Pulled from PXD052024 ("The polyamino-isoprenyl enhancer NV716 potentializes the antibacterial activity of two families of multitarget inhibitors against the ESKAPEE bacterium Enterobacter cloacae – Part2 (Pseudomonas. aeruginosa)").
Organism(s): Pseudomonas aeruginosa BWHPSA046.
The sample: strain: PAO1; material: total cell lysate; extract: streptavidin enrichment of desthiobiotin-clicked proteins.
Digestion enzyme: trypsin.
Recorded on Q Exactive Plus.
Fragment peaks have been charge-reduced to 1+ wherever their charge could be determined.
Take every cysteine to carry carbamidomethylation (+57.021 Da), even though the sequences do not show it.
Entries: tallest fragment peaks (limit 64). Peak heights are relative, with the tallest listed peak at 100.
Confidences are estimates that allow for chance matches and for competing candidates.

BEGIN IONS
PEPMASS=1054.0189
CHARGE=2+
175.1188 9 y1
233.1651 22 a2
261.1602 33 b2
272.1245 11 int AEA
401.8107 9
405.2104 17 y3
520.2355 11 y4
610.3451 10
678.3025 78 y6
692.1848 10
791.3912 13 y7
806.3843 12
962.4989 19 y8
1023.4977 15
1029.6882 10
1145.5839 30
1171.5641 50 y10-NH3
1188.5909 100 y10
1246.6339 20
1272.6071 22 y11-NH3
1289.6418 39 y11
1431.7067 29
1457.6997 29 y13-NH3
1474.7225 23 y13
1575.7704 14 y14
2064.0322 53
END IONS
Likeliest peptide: IFAEATGQTPEK[Carbamyl]ISADTER (prob. 90%)
PTMs: carbamylation on K12 | Intensity explained: 71% | Bond coverage: 11 of 18 | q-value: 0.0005 | Species: Pseudomonas aeruginosa | Precursor neutral mass: 2106.023 Da